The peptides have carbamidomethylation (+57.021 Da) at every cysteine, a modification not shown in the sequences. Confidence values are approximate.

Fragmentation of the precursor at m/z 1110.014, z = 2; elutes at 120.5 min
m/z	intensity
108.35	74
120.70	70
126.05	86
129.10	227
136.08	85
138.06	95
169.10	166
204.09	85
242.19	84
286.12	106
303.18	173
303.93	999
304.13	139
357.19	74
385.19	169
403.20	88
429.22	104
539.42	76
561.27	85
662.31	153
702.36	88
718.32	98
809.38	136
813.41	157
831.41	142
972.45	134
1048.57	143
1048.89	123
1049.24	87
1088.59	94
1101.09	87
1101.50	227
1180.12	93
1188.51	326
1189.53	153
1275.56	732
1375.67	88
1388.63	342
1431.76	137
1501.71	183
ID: AMTVWELISSEYFTEEQR [90%]
Modifications: none | Elemental formula: C99H147N23O33S | Theoretical neutral mass: 2218.0252 Da | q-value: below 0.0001 | Protein match: Plectin (Plec, Q9QXS1) | Organism: Mus musculus | Order taken from the database: A1-T3, W5-E6, Q17-R18
Assignments:
| m/z | ion |
|---|---|
| 136.08 | imm. Y |
| 286.12 | b3-H2O |
| 303.18 | y2 |
| 304.13 | b3 |
| 385.19 | b4-H2O |
| 403.20 | b4 |
| 429.22 | internal WEL |
| 561.27 | y4 |
| 662.31 | y5 |
| 718.32 | b6 |
| 809.38 | y6 |
| 813.41 | b7-H2O |
| 831.41 | b7 |
| 972.45 | y7 |
| 1101.50 | y8 |
| 1188.51 | y9 |
| 1275.56 | y10 |
| 1388.63 | y11 |
| 1501.71 | y12 |

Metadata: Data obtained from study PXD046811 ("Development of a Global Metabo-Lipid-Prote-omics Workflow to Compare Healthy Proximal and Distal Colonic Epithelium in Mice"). The analysed material came from Mus musculus. Sample details: genotype: wild type; health: healthy. Digestion enzyme: trypsin. The mass spectrometer used was Q Exactive HF-X, with HCD as the fragmentation method.